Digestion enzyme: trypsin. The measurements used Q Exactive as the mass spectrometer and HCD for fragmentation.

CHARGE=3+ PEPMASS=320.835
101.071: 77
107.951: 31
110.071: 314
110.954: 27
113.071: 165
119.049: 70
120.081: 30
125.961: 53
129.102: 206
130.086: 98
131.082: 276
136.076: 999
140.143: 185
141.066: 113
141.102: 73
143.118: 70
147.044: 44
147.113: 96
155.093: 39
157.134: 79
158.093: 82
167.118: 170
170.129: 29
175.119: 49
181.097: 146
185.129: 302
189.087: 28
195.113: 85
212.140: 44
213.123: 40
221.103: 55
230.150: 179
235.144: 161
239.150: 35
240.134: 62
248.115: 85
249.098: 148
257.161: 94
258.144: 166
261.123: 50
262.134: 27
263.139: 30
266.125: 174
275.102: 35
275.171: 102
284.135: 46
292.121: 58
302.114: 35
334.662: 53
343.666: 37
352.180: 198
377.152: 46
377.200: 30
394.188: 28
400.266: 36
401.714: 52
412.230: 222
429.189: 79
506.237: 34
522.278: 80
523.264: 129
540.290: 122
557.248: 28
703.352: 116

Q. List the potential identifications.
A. [+57.0215]-TVYQHQK
Assignment confidence: probable

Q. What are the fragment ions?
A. 101.071 is Q immonium; 110.071 is H immonium; 129.102 is y1-H2O; 130.086 is y1-NH3; 131.082 is a1; 136.076 is Y immonium; 147.113 is y1; 230.150 is a2; 235.144 is internal VY-CO; 240.134 is b2-H2O; 257.161 is y2-H2O; 258.144 is b2; 262.134 is y4-NH3++; 263.139 is internal VY; 266.125 is internal QH; 275.171 is y2; 334.662 is b5-H2O++; 343.666 is b5++; 352.180 is y5++; 401.714 is y6++; 412.230 is y3; 429.189 is internal YQH; 522.278 is y4-H2O; 523.264 is y4-NH3; 540.290 is y4; 557.248 is internal YQHQ; 703.352 is y5

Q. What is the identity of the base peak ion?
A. m/z 136.076 represents Y immonium, namely the immonium ion of tyrosine.

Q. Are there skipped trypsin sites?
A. None present.

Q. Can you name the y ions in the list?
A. y1, y2, y3, y4, y5 and y6.